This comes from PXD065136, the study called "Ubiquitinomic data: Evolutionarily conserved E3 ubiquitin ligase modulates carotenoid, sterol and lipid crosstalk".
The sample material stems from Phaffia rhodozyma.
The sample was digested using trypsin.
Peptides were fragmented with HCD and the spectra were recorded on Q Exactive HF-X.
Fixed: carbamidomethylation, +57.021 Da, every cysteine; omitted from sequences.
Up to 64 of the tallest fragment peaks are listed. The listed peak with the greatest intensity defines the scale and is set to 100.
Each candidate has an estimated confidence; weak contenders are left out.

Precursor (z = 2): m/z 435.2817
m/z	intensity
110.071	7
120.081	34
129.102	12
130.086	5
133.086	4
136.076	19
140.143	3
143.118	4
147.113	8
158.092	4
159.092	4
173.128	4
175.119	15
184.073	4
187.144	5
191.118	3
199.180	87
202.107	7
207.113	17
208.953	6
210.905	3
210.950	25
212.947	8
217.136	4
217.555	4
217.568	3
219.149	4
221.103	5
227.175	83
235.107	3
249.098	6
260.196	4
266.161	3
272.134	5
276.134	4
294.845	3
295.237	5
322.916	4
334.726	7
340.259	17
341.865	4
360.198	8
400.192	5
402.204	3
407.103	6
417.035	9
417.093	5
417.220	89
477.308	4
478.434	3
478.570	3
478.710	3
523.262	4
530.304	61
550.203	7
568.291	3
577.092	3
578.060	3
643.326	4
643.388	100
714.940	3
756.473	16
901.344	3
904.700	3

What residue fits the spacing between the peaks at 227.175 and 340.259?
Observed difference: 113.084. Matching residue: leucine or isoleucine (L/I). Residue mass: 113.084.

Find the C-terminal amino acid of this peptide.
Arginine, symbol R.

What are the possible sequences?
  ILLLGAGGR 0.99

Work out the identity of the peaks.
- 158.092: y1-NH3
- 175.119: y1
- 199.180: a2
- 227.175: b2
- 272.134: y3-NH3
- 340.259: b3
- 360.198: y4
- 400.192: y5-NH3
- 417.220: y5
- 530.304: y6
- 643.388: y7
- 756.473: y8